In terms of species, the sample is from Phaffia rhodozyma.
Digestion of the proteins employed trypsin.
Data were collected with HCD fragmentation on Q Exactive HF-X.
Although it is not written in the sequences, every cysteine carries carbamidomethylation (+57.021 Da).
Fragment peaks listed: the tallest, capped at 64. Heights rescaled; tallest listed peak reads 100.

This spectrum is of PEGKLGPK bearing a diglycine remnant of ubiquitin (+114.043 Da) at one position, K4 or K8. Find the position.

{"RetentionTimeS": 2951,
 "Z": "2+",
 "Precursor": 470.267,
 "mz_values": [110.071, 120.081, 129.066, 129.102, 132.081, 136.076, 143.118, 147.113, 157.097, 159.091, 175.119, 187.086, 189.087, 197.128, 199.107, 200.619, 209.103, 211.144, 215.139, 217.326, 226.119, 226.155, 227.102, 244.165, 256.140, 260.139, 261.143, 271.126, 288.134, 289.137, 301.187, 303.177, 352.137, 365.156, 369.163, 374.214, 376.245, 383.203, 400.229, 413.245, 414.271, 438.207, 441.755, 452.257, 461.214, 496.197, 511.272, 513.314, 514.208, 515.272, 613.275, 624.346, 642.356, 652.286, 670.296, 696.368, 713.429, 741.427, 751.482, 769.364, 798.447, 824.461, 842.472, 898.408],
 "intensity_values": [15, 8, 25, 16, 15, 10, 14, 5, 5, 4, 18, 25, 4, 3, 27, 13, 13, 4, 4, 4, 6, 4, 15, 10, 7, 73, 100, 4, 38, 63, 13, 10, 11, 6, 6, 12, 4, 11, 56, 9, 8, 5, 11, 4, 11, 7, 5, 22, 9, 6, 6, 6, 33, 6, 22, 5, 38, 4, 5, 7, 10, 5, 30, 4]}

Putting the modification on K4 matches y2 at 244.165, y3 at 301.187 and y4 at 414.271; putting it on K8 does not. The site is K4: PEGK[+114.0429]LGPK.

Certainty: 99%
Peak labels:
y1-H2O 129.10
y1 147.11
a2 199.11
y2-H2O 226.16
b2 227.10
y2 244.17
y3 301.19
y4 414.27
b6 696.37
y6 713.43
y7-H2O 824.46
y7 842.47